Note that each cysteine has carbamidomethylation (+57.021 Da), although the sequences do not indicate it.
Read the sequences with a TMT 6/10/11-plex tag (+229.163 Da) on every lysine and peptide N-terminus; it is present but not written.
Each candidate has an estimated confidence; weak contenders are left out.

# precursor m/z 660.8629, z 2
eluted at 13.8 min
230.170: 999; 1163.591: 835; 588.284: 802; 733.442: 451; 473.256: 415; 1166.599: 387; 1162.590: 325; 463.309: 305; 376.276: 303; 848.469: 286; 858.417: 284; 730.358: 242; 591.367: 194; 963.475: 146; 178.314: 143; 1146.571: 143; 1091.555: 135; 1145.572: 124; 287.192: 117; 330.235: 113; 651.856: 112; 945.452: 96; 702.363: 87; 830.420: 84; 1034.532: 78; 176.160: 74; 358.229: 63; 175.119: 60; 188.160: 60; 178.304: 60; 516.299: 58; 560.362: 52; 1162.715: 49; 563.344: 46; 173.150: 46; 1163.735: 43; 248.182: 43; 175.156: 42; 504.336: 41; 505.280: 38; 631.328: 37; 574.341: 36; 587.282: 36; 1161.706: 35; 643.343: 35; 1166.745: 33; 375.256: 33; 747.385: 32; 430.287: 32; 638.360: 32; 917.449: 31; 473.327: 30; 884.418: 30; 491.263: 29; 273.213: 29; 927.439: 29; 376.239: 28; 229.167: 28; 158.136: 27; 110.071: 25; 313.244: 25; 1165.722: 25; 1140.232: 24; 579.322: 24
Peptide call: GADDAAQSK - 99%
PTMs: only the fixed ones
Elemental formula: C49[13C]8H95N13[15N]2O20
Explained intensity: 59%
Measured neutral mass: 1319.711 Da
Order taken from the database: none
Explained peaks: 230.170 -> intact tag; 287.192 -> b1; 330.235 -> a2; 358.229 -> b2; 376.276 -> y1; 463.309 -> y2; 473.256 -> b3; 574.341 -> y3-NH3; 588.284 -> b4; 591.367 -> y3; 651.856 -> precursor-H2O++; 702.363 -> a6; 730.358 -> b6; 733.442 -> y5; 830.420 -> a7; 848.469 -> y6; 858.417 -> b7; 917.449 -> a8; 927.439 -> b8-H2O; 945.452 -> b8; 1034.532 -> y8

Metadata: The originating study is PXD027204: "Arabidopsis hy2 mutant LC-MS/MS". Species of origin: Arabidopsis thaliana. Digestion was done with trypsin. These are HCD spectra acquired on Orbitrap Fusion Lumos.